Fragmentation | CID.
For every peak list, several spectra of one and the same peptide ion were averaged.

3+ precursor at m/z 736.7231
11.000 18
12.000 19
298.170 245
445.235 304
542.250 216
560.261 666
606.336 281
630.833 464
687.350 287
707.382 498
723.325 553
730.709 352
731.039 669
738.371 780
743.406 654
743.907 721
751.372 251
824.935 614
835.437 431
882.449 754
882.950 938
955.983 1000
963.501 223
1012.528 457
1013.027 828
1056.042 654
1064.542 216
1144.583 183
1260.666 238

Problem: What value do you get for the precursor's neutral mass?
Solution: 2207.147 Da, which is the difference m/z − 1.00728 multiplied by 3.

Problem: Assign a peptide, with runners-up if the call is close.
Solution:
- PSLFDYPKPVTQQTTATSVK, high

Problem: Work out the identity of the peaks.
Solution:
* 298.17 = b3
* 445.24 = b4
* 542.25 = b5-H2O
* 560.26 = b5
* 606.34 = y6
* 630.83 = y12^2
* 687.35 = b12^2
* 707.38 = y7
* 723.33 = b6
* 730.71 = prec-H2O^3
* 731.04 = prec-NH3^3
* 743.41 = y14^2
* 743.91 = y14^2 13C
* 751.37 = b13^2
* 824.94 = y15^2
* 835.44 = y8
* 882.45 = y16^2
* 882.95 = y16^2 13C
* 955.98 = y17^2
* 963.50 = y9
* 1012.53 = y18^2
* 1013.03 = y18^2 13C
* 1056.04 = y19^2
* 1064.54 = y10
* 1144.58 = b10
* 1260.67 = y12